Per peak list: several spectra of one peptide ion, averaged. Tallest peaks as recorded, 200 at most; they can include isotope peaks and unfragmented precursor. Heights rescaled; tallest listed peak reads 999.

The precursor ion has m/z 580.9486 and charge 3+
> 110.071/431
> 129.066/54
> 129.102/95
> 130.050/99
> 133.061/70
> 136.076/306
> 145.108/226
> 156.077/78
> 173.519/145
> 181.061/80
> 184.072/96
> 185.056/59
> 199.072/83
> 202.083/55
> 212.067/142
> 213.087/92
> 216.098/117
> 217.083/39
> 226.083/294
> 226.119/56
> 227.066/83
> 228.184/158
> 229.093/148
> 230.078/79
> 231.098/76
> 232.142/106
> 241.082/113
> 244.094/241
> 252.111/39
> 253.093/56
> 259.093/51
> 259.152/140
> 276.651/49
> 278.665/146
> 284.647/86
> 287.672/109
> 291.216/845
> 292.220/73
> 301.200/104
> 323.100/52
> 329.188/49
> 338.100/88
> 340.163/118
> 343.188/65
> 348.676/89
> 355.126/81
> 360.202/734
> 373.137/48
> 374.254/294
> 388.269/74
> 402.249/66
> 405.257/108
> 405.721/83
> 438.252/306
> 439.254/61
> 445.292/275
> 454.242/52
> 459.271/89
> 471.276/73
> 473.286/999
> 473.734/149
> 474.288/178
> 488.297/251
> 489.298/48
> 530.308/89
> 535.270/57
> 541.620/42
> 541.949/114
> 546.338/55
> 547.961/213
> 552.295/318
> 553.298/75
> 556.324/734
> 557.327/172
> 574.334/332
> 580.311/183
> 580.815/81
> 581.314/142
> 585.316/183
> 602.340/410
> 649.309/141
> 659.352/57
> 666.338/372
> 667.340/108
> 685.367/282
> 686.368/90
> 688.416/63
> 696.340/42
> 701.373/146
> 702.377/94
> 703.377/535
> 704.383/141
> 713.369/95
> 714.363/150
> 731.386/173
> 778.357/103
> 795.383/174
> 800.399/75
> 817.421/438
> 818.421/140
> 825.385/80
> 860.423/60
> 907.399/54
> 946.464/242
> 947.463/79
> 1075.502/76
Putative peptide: [iTRAQ4plex]-SQLTENEENNM[Oxidation]K[iTRAQ4plex], probability 99%
PTMs: an iTRAQ 4-plex tag on the N-terminus, oxidation on M11 and an iTRAQ 4-plex tag on K12; Calculated mass: 1739.8240 Da; Share of listed intensity explained: 66%; Residues whose order the peaks leave open: none
Peak annotations: 473.286 (b3), 291.216 (y1), 360.202 (b2), 556.324 (b4-H2O), 703.377 (b5), 817.421 (b6), 602.340 (y4-CH4SO), 666.338 (y4), 574.334 (b4), 552.295 (y3), 438.252 (y2), 374.254 (y2-CH4SO), 226.083 (internal EN-H2O), 685.367 (b5-H2O), 445.292 (a3), 488.297 (y3-CH4SO), 946.464 (b7), 244.094 (internal EN), 145.108 (intact tag), 474.288 (b3 iso1), 795.383 (y5), 731.386 (y5-CH4SO), 557.327 (b4-H2O iso1), 229.093 (internal NN), 704.383 (b5 iso1), 649.309 (y4-NH3), 818.421 (b6 iso1), 216.098 (internal EN-CO), 241.082 (internal EE-H2O), 667.340 (y4 iso1), 232.142 (b1), 778.357 (y5-NH3), 213.087 (internal TE-H2O), 686.368 (b5-H2O iso1), 355.126 (internal ENE-H2O), 947.463 (b7 iso1), 231.098 (internal TE), 1075.502 (b8), 800.399 (b6-NH3), 553.298 (y3 iso1), 292.220 (y1 iso1), 439.254 (y2 iso1), 860.423 (y6-CH4SO), 535.270 (y3-NH3), 546.338 (a4), 907.399 (y6-NH3), 259.093 (internal EE), 276.651 (y3++), 489.298 (y3-CH4SO iso1), 373.137 (internal ENE)

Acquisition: Sampled organism(s): Plasmodium falciparum. Peptide fragmentation: HCD.